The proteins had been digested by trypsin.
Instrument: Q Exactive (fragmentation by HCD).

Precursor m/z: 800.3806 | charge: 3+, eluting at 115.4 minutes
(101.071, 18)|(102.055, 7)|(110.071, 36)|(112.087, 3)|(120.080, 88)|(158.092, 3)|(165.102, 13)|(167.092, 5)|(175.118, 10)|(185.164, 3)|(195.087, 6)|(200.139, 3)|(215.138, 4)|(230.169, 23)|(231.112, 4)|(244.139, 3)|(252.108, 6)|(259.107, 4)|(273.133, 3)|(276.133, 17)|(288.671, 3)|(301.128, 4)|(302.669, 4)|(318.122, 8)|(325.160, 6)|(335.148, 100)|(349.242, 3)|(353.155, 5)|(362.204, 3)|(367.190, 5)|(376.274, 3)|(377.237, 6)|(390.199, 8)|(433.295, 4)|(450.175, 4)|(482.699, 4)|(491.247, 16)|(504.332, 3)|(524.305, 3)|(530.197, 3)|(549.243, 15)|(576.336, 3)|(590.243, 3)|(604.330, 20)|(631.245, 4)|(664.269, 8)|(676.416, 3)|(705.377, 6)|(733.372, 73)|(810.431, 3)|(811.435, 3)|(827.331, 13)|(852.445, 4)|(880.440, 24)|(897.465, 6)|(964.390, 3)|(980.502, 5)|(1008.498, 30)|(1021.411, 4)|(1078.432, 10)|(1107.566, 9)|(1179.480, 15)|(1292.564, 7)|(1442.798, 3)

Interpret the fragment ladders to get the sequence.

Converting the precursor at m/z 800.3806 (3+) to neutral mass gives 2398.120 Da.

Starting from water plus a proton (19.018), the y series reads from the C-terminus:
y1 175.118: +156.100 = R
y2 335.148: +160.030 = C(+57.02)
y3 450.175: +115.027 = D
y4 549.243: +99.068 = V
y5 664.269: +115.026 = D
y6 827.331: +163.062 = Y
y7 964.390: +137.059 = H
y8 1021.411: +57.021 = G
y9 1078.432: +57.021 = G
y10 1179.480: +101.048 = T
y11 1292.564: +113.084 = L/I
The gap from the last y ion to the whole peptide (MH+) is 1106.56, which corresponds to a gap, left open

b fragments, read from the N-terminus, starting with one proton (1.007):
b1 390.199: +389.192 = C(+57.02) with the terminal +229.16
b2 491.247: +101.048 = T
b3 604.330: +113.083 = L/I
b4 733.372: +129.042 = E
b5 880.440: +147.068 = F
b6 1008.498: +128.058 = Q
b7 1107.566: +99.068 = V

The matched sequence, [TMT6plex]-C[Carbamidomethyl]TLEFQVITGGHYDVDC[Carbamidomethyl]R, has a theoretical mass of 2398.125 Da. Caveat: nothing in these steps tells L from I.

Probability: 0.99
Labelled peaks: 335.148 [y2], 120.080 [imm F], 733.372 [b4], 110.071 [imm H], 1008.498 [b6], 880.440 [b5], 230.169 [intact tag], 604.330 [b3], 101.071 [imm Q], 276.133 [int(FQ)], 491.247 [b2], 549.243 [y4], 1179.480 [y10], 827.331 [y6], 1078.432 [y9], 175.118 [y1], 1107.566 [b7], 664.269 [y5], 390.199 [b1], 318.122 [y2-NH3], 1292.564 [y11], 102.055 [imm E], 195.087 [int(GH)], 252.108 [int(GGH)], 705.377 [a4], 980.502 [a6], 167.092 [int(GH-CO)], 353.155 [int(TGGH)], 852.445 [a5], 482.699 [y7++], 1021.411 [y8], 215.138 [int(TL)], 301.128 [int(HY)], 450.175 [y3], 158.092 [y1-NH3], 273.133 [int(HY-CO)], 576.336 [a3], 590.243 [y10++], 362.204 [a1], 112.087 [imm R-NH3], 964.390 [y7]